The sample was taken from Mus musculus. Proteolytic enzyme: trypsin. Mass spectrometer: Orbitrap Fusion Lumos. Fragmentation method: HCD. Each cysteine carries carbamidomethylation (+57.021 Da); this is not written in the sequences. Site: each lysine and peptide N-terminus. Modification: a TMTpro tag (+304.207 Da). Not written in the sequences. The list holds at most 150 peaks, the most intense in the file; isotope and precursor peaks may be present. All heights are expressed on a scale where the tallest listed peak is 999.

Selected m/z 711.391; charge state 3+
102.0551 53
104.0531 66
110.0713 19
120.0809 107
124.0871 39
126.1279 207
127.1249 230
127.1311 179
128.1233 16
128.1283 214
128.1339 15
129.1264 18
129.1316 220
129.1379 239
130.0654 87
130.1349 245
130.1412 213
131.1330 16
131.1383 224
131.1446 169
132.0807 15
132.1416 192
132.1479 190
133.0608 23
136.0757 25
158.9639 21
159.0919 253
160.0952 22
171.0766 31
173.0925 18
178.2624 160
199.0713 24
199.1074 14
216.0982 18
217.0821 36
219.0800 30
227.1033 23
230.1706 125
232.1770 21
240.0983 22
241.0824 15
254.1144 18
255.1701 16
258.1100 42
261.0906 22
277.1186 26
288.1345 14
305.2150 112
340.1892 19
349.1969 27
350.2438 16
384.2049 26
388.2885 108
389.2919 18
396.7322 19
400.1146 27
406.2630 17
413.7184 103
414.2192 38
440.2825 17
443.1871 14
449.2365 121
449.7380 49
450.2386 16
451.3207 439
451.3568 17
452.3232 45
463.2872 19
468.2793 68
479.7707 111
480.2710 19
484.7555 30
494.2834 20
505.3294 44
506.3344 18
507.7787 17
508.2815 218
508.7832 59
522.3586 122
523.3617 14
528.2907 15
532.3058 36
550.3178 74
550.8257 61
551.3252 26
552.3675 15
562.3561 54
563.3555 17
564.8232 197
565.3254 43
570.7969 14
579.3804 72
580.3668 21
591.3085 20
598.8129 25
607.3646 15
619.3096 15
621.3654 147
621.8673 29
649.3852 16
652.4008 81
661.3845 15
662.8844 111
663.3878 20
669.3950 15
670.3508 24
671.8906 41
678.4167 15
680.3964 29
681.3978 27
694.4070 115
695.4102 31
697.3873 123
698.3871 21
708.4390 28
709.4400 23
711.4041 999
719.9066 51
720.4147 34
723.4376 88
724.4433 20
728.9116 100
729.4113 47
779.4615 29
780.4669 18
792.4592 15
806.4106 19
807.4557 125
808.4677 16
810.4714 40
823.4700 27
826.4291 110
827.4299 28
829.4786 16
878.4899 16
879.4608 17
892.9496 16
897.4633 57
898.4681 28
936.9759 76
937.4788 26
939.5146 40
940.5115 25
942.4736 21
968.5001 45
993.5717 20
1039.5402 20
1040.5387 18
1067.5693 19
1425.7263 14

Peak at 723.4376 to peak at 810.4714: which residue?
Observed difference: 87.0338. Matching residue: serine (S). Residue mass: 87.0320.

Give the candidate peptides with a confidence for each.
TVFASEQELDWAK (almost certain)

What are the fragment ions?
102.0551 = Imm-E, 120.0809 = Imm-F, 126.1279 = reporter, 127.1249 = reporter, 127.1311 = reporter, 128.1233 = reporter, 128.1283 = reporter, 128.1339 = reporter, 129.1264 = reporter, 129.1316 = reporter, 129.1379 = reporter, 130.1349 = reporter, 130.1412 = reporter, 131.1330 = reporter, 131.1383 = reporter, 131.1446 = reporter, 132.1416 = reporter, 132.1479 = reporter, 159.0919 = Imm-W, 160.0952 = Imm-W iso1, 305.2150 = tag ion, 406.2630 = b1, 451.3207 = y1, 452.3232 = y1 iso1, 505.3294 = b2, 506.3344 = b2 iso1, 522.3586 = y2, 523.3617 = y2 iso1, 652.4008 = b3, 708.4390 = y3, 709.4400 = y3 iso1, 723.4376 = b4, 724.4433 = b4 iso1, 792.4592 = b5-H2O, 810.4714 = b5, 823.4700 = y4, 939.5146 = b6, 940.5115 = b6 iso1, 1067.5693 = b7

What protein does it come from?
Sideroflexin-2 (Sfxn2, Q925N2), residues 35 to 47.

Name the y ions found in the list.
y1, y2, y3 and y4.

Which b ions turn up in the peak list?
b1, b2, b3, b4, b5, b6 and b7.

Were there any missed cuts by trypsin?
No, none.